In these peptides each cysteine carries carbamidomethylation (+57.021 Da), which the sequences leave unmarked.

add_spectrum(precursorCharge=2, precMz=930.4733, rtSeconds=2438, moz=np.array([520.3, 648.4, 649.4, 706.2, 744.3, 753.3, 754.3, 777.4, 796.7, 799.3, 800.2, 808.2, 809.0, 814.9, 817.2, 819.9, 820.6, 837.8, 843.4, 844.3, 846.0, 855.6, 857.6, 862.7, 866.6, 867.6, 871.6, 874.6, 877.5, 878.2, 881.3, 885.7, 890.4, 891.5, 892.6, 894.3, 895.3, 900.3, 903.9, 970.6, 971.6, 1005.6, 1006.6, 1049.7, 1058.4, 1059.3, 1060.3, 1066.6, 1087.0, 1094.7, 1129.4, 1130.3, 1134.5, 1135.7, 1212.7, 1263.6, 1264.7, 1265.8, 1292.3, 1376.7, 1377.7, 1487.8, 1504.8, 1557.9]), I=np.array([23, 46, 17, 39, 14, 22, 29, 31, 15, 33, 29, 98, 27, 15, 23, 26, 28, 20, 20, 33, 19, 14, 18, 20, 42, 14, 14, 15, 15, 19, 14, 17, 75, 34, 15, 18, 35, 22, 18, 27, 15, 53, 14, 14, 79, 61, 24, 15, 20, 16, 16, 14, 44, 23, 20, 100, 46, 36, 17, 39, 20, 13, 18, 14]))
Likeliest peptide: KVQQIEEDLEKSEER (prob. 99%)
Modifications: none; Theoretical neutral mass: 1858.9272 Da; Precursor mass error: +2.6 ppm; Bond coverage: 11 of 14; Measured neutral mass: 1858.932 Da
Peak annotations:
| m/z | ion |
|---|---|
| 520.3 | y(4) |
| 648.4 | y(5) |
| 649.4 | y(5) isotope |
| 777.4 | y(6) |
| 843.4 | b(14)²⁺ |
| 855.6 | b(7) |
| 866.6 | y(14)²⁺ |
| 890.4 | y(7) |
| 891.5 | y(7) isotope |
| 970.6 | b(8) |
| 971.6 | b(8) isotope |
| 1005.6 | y(8) |
| 1006.6 | y(8) isotope |
| 1066.6 | b(9)-NH3 |
| 1134.5 | y(9) |
| 1135.7 | y(9) isotope |
| 1212.7 | b(10) |
| 1263.6 | y(10) |
| 1264.7 | y(10) isotope |
| 1376.7 | y(11) |
| 1377.7 | y(11) isotope |
| 1504.8 | y(12) |

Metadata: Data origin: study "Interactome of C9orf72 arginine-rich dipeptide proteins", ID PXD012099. The sample comes from Drosophila melanogaster. Sample conditions: material: brain (adult neurons); genotype: elavGS-driven polyPR (90-100 repeats) with GSTAP tag; treatment: bait: polyPR; extract: tandem affinity purification (GSTAP). The proteins were cleaved with trypsin. Acquisition: CID on LTQ Orbitrap Velos. Fragment masses are of low resolution, good to about 0.5 m/z.